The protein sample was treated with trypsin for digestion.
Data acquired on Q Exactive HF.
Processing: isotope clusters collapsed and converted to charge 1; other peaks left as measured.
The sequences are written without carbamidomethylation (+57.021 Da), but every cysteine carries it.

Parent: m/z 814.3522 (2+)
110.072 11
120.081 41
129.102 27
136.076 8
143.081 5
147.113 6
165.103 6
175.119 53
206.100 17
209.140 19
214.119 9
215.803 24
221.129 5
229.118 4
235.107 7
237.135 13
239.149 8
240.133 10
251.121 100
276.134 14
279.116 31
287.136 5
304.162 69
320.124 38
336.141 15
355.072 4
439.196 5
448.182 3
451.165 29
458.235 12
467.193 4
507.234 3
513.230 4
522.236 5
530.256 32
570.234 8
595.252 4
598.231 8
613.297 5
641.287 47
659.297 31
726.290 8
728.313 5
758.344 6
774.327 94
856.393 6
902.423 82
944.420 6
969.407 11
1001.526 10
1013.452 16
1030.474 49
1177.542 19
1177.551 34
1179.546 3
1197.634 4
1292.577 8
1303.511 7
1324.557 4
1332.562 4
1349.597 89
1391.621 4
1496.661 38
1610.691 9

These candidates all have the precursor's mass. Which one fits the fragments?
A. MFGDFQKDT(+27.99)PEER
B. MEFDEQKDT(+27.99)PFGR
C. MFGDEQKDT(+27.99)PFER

A

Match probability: 0.90
Assignments: 175.119 y1 +R; 304.162 y2 +E; 530.256 y4 +PE; 659.297 y5 +T(+27.99); 774.327 y6 +D; 902.423 y7 +K; 1030.474 y8 +Q; 1177.551 y9 +F; 1292.577 y10 +D; 1349.597 y11 +G; 1496.661 y12 +F; 279.116 b2 +MF; 336.141 b3 +G; 451.165 b4 +D; 598.231 b5 +F; 726.290 b6 +Q; 969.407 b8 +KD; 1324.557 b11 +T(+27.99)PE; 287.136 y2-NH3; 513.230 y4-NH3; 641.287 y5-H2O; 1013.452 y8-NH3; 507.234 y8-NH3^2; 1332.562 y11-NH3; 251.121 a2; 570.234 a5; 276.134 int(FQ); 320.124 int(FGD); 448.182 int(GDFQ); 467.193 int(FGDF); 120.081 imm. F